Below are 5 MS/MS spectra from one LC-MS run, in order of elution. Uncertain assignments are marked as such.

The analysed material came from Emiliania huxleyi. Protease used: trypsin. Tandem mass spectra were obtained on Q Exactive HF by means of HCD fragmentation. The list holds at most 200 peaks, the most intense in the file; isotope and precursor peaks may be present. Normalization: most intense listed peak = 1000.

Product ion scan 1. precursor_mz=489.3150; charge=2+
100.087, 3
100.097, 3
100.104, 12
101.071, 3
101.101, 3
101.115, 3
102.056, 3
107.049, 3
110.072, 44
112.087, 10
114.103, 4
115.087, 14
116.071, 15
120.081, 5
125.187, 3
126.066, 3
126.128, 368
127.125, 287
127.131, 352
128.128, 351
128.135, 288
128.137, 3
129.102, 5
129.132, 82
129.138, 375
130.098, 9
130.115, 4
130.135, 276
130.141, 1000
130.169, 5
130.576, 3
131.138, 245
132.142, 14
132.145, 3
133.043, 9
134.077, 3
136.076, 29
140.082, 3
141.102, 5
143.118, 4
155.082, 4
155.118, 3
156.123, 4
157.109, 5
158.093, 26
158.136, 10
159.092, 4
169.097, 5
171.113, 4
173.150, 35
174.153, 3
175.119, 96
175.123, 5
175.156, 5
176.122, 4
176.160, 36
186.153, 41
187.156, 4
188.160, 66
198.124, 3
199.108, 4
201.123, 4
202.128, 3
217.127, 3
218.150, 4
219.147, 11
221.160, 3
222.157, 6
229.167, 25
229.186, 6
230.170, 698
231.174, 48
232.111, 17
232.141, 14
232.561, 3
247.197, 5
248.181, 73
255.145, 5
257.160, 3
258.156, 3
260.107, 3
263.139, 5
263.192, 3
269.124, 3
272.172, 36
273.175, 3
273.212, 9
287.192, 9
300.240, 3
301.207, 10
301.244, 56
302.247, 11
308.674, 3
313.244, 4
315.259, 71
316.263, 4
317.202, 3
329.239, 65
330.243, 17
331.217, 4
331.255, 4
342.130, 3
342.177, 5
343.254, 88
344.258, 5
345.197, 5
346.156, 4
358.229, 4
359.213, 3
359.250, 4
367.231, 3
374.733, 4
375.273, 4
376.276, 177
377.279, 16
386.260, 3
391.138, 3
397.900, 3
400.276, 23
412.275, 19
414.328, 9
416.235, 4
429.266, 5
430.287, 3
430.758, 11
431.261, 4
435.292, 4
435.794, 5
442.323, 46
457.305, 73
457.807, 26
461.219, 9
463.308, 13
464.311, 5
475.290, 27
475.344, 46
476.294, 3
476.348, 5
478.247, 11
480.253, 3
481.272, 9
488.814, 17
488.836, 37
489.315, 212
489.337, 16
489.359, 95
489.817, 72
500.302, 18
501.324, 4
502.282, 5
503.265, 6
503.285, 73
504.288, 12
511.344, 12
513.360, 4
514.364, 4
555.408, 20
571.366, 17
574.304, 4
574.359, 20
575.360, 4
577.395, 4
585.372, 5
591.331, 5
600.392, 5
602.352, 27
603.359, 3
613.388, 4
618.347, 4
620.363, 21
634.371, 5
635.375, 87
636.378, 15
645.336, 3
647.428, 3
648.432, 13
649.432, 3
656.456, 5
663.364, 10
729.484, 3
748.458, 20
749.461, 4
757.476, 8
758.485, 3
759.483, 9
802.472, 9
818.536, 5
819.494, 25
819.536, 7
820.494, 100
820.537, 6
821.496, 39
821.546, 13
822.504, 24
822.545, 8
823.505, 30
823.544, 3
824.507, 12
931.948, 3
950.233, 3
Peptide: none found

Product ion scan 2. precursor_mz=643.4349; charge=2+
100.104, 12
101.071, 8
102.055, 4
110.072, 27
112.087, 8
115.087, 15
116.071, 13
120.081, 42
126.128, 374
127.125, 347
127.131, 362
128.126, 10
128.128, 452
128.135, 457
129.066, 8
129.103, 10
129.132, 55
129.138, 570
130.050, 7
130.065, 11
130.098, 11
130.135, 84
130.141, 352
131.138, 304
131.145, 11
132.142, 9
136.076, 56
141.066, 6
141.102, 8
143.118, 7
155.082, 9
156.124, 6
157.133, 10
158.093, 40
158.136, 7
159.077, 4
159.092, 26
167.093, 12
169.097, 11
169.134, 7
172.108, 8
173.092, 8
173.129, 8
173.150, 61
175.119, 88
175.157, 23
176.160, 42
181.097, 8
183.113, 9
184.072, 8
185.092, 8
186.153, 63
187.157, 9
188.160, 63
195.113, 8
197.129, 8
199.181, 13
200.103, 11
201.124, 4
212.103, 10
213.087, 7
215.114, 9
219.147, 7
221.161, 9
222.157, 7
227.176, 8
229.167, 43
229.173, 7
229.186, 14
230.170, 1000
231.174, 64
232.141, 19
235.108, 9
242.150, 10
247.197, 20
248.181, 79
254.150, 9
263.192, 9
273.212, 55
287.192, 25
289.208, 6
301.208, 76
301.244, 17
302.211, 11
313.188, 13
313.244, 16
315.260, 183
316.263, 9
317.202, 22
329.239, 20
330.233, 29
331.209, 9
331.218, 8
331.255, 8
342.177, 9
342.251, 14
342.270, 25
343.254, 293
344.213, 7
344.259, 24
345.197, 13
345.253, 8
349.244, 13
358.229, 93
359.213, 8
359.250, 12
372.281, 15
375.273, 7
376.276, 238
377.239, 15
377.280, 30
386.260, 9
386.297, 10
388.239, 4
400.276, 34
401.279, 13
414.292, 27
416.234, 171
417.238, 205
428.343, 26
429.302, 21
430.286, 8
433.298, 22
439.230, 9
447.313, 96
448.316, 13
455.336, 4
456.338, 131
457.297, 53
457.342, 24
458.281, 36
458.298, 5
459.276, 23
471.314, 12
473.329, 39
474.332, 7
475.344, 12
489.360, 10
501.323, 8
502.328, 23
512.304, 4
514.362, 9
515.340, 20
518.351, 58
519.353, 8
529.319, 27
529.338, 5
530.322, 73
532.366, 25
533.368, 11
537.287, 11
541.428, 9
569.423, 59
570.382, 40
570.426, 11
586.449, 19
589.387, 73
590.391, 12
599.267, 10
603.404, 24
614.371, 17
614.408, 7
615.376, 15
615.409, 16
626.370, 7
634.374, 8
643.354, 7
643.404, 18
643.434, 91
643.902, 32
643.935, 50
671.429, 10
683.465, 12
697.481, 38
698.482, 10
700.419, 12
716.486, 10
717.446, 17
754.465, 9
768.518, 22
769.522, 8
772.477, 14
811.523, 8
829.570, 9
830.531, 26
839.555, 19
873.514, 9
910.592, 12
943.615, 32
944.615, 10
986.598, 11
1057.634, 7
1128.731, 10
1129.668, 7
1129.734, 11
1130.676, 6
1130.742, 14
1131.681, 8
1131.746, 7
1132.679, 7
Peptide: (tmt)-IILQAAAK(tmt)
Confidence: secure, 98%
Competing matches: n/a
Fragment assignments: 101.071 = imm Q | 126.128 = tag reporter | 127.125 = tag reporter | 127.131 = tag reporter | 128.126 = tag reporter | 128.128 = tag reporter | 128.135 = tag reporter | 129.132 = tag reporter | 129.138 = tag reporter | 130.135 = tag reporter | 130.141 = tag reporter | 131.138 = tag reporter | 131.145 = tag reporter | 132.142 = tag reporter 13C | 230.170 = intact tag | 231.174 = intact tag 13C | 313.188 = internal LQA | 315.260 = a1 | 316.263 = a1 13C | 342.177 = internal QAAA | 343.254 = b1 | 344.259 = b1 13C | 359.250 = y1-NH3 | 376.276 = y1 | 377.280 = y1 13C | 428.343 = a2 | 429.302 = y2-H2O | 430.286 = y2-NH3 | 447.313 = y2 | 448.316 = y2 13C | 456.338 = b2 | 457.342 = b2 13C | 501.323 = y3-NH3 | 518.351 = y3 | 519.353 = y3 13C | 541.428 = a3 | 569.423 = b3 | 570.426 = b3 13C | 589.387 = y4 | 590.391 = y4 13C | 643.434 = precursor++ | 643.935 = precursor++ 13C | 697.481 = b4 | 698.482 = b4 13C | 700.419 = y5-NH3 | 717.446 = y5 | 768.518 = b5 | 769.522 = b5 13C | 830.531 = y6 | 839.555 = b6 | 910.592 = b7 | 943.615 = y7 | 944.615 = y7 13C

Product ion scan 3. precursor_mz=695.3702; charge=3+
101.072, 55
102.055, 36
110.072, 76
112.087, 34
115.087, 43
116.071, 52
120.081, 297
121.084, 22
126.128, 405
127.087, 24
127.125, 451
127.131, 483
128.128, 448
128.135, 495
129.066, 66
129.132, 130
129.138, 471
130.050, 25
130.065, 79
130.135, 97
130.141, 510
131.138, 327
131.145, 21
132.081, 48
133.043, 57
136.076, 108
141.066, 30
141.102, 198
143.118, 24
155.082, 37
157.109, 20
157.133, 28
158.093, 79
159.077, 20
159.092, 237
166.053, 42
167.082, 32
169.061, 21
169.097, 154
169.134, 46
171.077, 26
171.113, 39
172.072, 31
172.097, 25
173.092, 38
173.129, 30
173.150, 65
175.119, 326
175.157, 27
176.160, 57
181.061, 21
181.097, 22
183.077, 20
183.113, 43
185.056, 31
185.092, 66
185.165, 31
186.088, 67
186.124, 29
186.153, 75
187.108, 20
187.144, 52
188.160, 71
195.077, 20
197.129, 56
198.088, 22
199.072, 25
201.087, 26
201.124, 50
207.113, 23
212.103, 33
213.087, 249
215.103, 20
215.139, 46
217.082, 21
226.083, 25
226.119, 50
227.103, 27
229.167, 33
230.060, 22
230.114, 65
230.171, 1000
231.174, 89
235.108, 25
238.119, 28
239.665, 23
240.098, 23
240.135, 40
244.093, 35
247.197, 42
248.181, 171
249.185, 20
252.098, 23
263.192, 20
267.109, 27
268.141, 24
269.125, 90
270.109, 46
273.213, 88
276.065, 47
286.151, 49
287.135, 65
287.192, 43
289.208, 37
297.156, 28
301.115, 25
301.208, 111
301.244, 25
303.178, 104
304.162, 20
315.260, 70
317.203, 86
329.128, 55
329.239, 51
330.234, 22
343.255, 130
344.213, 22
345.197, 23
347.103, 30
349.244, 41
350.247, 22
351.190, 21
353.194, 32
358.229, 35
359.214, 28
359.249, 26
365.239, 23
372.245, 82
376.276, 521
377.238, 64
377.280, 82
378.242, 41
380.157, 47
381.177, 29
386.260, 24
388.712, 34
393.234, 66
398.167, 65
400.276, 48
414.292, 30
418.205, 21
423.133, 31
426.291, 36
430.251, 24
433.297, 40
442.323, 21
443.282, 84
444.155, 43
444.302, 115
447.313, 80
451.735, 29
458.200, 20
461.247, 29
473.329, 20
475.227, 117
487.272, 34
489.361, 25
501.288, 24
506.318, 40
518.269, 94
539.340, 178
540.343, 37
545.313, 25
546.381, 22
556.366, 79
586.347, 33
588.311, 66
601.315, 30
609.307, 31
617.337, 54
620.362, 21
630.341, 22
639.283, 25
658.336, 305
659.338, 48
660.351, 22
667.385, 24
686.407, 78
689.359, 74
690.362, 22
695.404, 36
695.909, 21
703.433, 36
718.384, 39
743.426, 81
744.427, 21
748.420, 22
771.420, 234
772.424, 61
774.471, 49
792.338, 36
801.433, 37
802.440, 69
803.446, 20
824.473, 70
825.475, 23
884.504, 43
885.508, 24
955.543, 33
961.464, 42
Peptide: (tmt)-GAEGGGLLAPAC(cam)DFYK(tmt)
Confidence: secure, 99%
Competing matches: n/a
Fragment assignments: 102.055 = imm E | 120.081 = imm F | 121.084 = imm F 13C | 126.128 = tag reporter | 127.125 = tag reporter | 127.131 = tag reporter | 128.128 = tag reporter | 128.135 = tag reporter | 129.132 = tag reporter | 129.138 = tag reporter | 130.135 = tag reporter | 130.141 = tag reporter | 131.138 = tag reporter | 131.145 = tag reporter | 133.043 = imm C(cam) | 136.076 = imm Y | 172.072 = internal GGG | 226.083 = internal EGG-H2O | 230.171 = intact tag | 231.174 = intact tag 13C | 240.135 = internal APA | 244.093 = internal EGG | 287.192 = b1 | 301.115 = internal EGGG | 329.128 = internal PAC(cam) | 330.234 = a2 | 347.103 = internal AC(cam)D | 358.229 = b2 | 359.249 = y1-NH3 | 376.276 = y1 | 377.280 = y1 13C | 423.133 = internal C(cam)DF | 444.155 = internal PAC(cam)D | 487.272 = b3 | 539.340 = y2 | 540.343 = y2 13C | 601.315 = b5 | 630.341 = a6 | 658.336 = b6 | 659.338 = b6 13C | 686.407 = y3 | 689.359 = precursor-H2O+++ | 743.426 = a7 | 744.427 = a7 13C | 771.420 = b7 | 772.424 = b7 13C | 801.433 = y4 | 884.504 = b8 | 885.508 = b8 13C | 955.543 = b9 | 961.464 = y5

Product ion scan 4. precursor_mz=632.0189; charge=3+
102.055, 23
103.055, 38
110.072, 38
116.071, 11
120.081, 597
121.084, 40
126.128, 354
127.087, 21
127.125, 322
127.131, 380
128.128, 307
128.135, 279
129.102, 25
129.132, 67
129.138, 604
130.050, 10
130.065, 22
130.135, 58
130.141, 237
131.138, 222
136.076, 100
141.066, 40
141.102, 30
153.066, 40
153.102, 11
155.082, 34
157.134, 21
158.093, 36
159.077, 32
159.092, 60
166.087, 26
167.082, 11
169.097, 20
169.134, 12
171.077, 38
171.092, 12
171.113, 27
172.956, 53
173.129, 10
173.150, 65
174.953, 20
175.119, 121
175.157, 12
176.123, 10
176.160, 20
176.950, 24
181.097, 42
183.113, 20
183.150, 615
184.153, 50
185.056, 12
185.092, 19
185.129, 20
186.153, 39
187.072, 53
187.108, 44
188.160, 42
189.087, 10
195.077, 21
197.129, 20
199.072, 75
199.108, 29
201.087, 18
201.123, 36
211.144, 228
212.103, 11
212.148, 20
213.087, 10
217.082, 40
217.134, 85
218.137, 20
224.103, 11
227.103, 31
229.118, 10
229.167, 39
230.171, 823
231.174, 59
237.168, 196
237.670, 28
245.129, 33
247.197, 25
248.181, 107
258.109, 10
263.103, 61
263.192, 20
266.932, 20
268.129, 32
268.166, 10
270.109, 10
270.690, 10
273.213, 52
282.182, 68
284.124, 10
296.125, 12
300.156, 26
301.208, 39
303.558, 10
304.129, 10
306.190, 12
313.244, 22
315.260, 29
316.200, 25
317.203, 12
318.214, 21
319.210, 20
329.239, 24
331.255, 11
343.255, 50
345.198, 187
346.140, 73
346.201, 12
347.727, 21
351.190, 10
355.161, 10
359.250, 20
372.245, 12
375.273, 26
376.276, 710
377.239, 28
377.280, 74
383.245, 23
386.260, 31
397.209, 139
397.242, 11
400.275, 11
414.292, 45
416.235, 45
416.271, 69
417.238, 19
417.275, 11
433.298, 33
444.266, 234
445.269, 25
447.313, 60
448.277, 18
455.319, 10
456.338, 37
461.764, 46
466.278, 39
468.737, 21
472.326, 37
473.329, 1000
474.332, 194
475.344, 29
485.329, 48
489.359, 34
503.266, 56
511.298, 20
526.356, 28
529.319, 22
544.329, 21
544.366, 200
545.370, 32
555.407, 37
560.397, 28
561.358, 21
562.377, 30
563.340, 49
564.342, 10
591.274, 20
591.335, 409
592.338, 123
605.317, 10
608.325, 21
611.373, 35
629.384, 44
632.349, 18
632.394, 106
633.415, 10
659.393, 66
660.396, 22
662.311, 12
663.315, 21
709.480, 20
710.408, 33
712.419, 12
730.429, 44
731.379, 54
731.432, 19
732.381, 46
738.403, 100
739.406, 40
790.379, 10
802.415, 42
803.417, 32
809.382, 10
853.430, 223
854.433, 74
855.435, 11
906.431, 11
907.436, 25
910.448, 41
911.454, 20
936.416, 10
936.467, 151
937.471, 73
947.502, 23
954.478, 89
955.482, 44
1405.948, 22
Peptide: unknown

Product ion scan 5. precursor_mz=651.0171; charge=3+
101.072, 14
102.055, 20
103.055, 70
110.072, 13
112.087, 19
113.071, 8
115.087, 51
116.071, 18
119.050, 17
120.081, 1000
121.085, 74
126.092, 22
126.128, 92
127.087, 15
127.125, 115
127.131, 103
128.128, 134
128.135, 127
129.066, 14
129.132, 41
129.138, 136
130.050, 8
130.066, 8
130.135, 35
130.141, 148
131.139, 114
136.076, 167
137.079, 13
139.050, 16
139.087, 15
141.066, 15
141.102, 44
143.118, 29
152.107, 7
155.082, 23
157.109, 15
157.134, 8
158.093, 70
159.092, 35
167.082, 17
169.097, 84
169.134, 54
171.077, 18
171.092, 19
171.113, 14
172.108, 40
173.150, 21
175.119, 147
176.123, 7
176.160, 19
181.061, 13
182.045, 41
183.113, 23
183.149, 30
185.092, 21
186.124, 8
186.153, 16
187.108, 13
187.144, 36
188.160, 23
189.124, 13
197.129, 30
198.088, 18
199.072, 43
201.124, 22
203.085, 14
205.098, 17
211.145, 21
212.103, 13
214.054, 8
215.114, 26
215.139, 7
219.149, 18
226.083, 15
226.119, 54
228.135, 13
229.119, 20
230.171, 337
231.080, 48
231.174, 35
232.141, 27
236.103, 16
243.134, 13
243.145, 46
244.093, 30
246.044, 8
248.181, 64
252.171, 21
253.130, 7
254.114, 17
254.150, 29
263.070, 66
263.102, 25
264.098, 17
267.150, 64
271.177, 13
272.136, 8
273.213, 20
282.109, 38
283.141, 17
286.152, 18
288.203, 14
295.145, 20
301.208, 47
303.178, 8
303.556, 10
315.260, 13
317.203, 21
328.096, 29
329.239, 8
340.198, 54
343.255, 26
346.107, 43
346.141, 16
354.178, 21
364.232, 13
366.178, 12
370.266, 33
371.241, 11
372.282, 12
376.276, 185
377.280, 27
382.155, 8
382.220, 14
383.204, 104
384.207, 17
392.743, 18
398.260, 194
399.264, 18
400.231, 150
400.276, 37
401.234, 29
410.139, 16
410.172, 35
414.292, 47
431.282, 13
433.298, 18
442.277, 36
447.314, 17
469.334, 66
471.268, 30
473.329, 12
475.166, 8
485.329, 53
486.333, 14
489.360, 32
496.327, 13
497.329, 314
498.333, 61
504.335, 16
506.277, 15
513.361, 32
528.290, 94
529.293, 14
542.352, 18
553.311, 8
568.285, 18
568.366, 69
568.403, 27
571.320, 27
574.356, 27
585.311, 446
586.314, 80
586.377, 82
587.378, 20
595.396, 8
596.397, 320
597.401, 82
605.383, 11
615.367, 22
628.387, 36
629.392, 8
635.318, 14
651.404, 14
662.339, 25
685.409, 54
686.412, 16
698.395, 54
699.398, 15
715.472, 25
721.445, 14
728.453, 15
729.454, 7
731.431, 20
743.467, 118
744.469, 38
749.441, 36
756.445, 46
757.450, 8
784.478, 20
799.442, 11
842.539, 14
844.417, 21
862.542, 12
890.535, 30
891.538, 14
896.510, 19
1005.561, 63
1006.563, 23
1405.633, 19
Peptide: (tmt)-PAVVFFDM(ox)TIGGAPAGR
Confidence: secure, 99%
Competing matches: n/a
Fragment assignments: 101.072 = internal GA-CO | 112.087 = imm R-NH3 | 120.081 = imm F | 121.085 = imm F 13C | 126.128 = tag reporter | 127.125 = tag reporter | 127.131 = tag reporter | 128.128 = tag reporter | 128.135 = tag reporter | 129.066 = internal GA | 129.132 = tag reporter | 129.138 = tag reporter | 130.135 = tag reporter | 130.141 = tag reporter | 131.139 = tag reporter | 141.102 = internal AP-CO | 143.118 = internal AV-CO | 157.109 = y1-H2O | 158.093 = y1-NH3 | 169.097 = internal AP | 171.113 = internal AV | 175.119 = y1 | 176.123 = y1 13C | 187.144 = internal TI-CO | 197.129 = internal TI-H2O | 215.114 = y2-NH3 | 215.139 = internal TI | 226.119 = internal GAP | 228.135 = internal IGG | 230.171 = intact tag | 231.174 = intact tag 13C | 232.141 = y2 | 263.070 = internal DM(ox) | 263.102 = internal FD | 267.150 = internal FF-CO | 283.141 = internal GGAP | 286.152 = y3-NH3 | 295.145 = internal FF | 303.178 = y3 | 370.266 = a2 | 382.220 = y4-H2O | 383.204 = y4-NH3 | 384.207 = y4-NH3 13C | 398.260 = b2 | 399.264 = b2 13C | 400.231 = y4 | 401.234 = y4 13C | 410.139 = internal FDM(ox) | 410.172 = internal FFD | 469.334 = a3 | 471.268 = y5 | 497.329 = b3 | 498.333 = b3 13C | 528.290 = y6 | 529.293 = y6 13C | 568.285 = y7-NH3 | 568.403 = a4 | 585.311 = y7 | 586.314 = y7 13C | 596.397 = b4 | 597.401 = b4 13C | 698.395 = y8 | 699.398 = y8 13C | 715.472 = a5 | 743.467 = b5 | 744.469 = b5 13C | 799.442 = y9 | 862.542 = a6 | 890.535 = b6 | 891.538 = b6 13C | 1005.561 = b7 | 1006.563 = b7 13C